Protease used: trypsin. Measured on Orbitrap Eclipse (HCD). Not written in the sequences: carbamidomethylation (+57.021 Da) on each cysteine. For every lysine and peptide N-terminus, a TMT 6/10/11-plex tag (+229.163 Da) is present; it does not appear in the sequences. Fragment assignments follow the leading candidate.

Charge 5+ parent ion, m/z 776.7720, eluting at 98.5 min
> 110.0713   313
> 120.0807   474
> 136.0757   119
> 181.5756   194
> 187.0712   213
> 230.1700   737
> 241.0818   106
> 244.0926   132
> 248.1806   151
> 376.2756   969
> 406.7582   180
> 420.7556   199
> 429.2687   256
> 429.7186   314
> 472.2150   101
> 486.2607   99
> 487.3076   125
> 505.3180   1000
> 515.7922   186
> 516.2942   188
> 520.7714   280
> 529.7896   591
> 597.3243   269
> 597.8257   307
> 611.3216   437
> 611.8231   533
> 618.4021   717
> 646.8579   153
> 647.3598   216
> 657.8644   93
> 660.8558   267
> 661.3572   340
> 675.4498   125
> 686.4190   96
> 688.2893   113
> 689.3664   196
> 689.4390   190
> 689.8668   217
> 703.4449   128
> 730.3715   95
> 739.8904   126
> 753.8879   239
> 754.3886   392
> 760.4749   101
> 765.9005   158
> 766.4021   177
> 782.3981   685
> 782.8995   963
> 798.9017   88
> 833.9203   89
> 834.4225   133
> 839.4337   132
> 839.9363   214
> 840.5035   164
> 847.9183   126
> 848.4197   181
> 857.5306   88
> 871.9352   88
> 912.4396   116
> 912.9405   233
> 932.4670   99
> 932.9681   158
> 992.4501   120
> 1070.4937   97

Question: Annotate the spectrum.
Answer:
ion	m/z
y1 +K	376.28
y2 +E	505.32
y3 +L	618.40
y4 +A	689.44
y5 +A	760.47
y10++	689.87
y11++ +E	754.39
b4	703.44
b5 +H	840.50
b5++	420.76
b6++ +W(+31.99)	529.79
b7++ +Y	611.32
b8++ +V	660.86
b9++ +G	689.37
b10++ +E	753.89
b11++ +G	782.40
b12++ +M	847.92
b13++ +E	912.44
y2-H2O	487.31
y10-CH4SO++	657.86
b4-NH3	686.42
a4	675.45
GE internal	187.07
GEG internal	244.09
ARED internal	472.22
Imm-H	110.07
Imm-F	120.08
Imm-Y	136.08
cleaved tag	230.17
b7++ iso1	611.82
b8++ iso1	661.36
b11++ iso1	782.90
b12++ iso1	848.42
b13++ iso1	912.94

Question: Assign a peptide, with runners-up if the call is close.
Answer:
* RAFVHW(+31.99)YVGEGMEEGEFSEAREDM(+15.99)AALEK	0.90